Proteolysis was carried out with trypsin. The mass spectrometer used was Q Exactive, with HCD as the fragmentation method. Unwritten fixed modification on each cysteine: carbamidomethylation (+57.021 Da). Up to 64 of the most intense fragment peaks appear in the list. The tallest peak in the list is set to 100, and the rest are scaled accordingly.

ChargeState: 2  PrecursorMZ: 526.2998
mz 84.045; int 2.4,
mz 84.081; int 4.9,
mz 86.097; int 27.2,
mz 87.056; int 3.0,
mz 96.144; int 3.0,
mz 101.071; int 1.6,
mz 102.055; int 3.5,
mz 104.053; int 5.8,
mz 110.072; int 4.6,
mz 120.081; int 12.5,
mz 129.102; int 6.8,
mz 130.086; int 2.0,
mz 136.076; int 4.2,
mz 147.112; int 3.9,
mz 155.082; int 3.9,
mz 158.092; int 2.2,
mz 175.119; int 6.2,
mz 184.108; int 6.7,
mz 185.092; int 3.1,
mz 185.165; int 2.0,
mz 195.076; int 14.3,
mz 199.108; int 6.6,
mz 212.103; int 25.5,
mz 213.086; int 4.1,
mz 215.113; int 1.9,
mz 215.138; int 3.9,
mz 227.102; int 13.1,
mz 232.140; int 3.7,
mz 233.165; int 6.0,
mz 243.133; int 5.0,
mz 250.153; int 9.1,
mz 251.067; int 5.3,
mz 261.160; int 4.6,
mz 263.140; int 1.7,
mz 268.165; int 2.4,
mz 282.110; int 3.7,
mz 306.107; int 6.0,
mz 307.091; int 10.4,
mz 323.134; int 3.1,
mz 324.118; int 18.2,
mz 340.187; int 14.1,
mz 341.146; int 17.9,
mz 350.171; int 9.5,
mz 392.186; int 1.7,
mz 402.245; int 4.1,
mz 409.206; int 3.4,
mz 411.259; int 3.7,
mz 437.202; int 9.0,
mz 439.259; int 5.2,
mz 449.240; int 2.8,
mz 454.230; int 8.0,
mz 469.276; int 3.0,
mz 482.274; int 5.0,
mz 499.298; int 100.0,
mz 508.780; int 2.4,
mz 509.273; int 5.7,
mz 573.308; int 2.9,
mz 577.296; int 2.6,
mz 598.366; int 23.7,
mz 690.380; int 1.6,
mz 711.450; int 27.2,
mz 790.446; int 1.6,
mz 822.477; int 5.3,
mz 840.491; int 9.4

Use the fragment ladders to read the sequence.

Precursor m/z = 526.2998, charge = 2+, neutral mass = 1050.585 Da.

Starting from water plus a proton (19.018), the y series reads from the C-terminus:
y1 175.119: +156.101 = R
y2 232.140: +57.021 = G
y4 402.245: +170.105 = a gap that could be A + V, or G + L/I
y5 499.298: +97.053 = P
y6 598.366: +99.068 = V
y7 711.450: +113.084 = L/I
y8 840.491: +129.041 = E
Last y ion to whole peptide (MH+): 211.10 = a gap that could be N + P

Stepping through the b ions from the N-terminus, beginning from a proton (1.007):
b2 212.103: +211.096 = a gap that could be N + P
b3 341.146: +129.043 = E
b4 454.230: +113.084 = L/I

These steps get as far as [211.096]ELVP[170.105]GR, leaving the gaps open. Read L as L or I.

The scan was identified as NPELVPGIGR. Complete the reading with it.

211.096 Da is NP, whose residues add up to 211.096.
170.105 Da is GI, whose residues add up to 170.106.
Calculated mass 1050.582 Da; observed 1050.585 Da.

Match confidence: very strong
Fragment matches:
175.119 y1
232.140 y2
402.245 y4
499.298 y5
250.153 y5++
598.366 y6
711.450 y7
840.491 y8
469.276 y9++
212.103 b2
341.146 b3
454.230 b4
158.092 y1-NH3
215.113 y2-NH3
482.274 y5-NH3
822.477 y8-H2O
195.076 b2-NH3
323.134 b3-H2O
324.118 b3-NH3
437.202 b4-NH3
87.056 a1
184.108 a2
155.082 int. PG
199.108 int. PE-CO
215.138 int. EL-CO
227.102 int. PE
243.133 int. EL
268.165 int. PGI
340.187 int. PEL
84.045 imm. E-H2O
86.097 imm. L/I
102.055 imm. E